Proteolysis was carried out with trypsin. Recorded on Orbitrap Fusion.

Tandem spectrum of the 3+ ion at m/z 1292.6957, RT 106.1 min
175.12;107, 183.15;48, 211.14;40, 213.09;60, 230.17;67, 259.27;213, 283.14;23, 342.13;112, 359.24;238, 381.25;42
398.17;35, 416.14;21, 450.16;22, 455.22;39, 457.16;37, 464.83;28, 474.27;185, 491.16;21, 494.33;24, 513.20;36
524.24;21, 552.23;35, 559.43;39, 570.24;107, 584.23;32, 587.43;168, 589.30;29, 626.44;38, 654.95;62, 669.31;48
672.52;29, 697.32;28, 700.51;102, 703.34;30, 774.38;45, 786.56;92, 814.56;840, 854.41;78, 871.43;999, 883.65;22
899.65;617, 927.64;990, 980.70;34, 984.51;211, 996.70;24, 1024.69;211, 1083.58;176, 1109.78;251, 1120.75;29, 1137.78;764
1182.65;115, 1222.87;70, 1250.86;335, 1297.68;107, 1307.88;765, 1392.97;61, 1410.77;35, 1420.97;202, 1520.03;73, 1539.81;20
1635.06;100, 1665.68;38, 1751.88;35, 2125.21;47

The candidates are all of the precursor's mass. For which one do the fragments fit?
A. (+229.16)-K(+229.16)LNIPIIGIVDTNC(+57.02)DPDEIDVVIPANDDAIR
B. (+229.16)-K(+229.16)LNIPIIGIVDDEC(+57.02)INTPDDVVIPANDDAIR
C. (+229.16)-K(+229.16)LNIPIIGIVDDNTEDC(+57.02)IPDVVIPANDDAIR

(A)

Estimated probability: 99%
Peaks accounted for: 175.12 -> y1, 359.24 -> y3, 474.27 -> y4, 589.30 -> y5, 703.34 -> y6, 774.38 -> y7, 871.43 -> y8, 984.51 -> y9, 1083.58 -> y10, 1182.65 -> y11, 1297.68 -> y12, 1410.77 -> y13, 1539.81 -> y14, 1751.88 -> y16, 587.43 -> b1, 700.51 -> b2, 814.56 -> b3, 927.64 -> b4, 1024.69 -> b5, 1137.78 -> b6, 1250.86 -> b7, 1307.88 -> b8, 1420.97 -> b9, 1520.03 -> b10, 1635.06 -> b11, 2125.21 -> b15, 854.41 -> y8-NH3, 1120.75 -> b6-NH3, 559.43 -> a1, 672.52 -> a2, 786.56 -> a3, 899.65 -> a4, 996.70 -> a5, 1109.78 -> a6, 1222.87 -> a7, 1392.97 -> a9, 183.15 -> internal IP-CO, 211.14 -> internal IP, 213.09 -> internal DP, 283.14 -> internal PAN, 342.13 -> internal PDE, 381.25 -> internal PIIG, 398.17 -> internal PAND, 416.14 -> internal ANDD, 455.22 -> internal PDEI, 457.16 -> internal DPDE, 491.16 -> internal DTNC(+57.02), 494.33 -> internal PIIGI, 513.20 -> internal PANDD, 570.24 -> internal PDEID, 584.23 -> internal PANDDA, 669.31 -> internal PDEIDV, 230.17 -> whole tag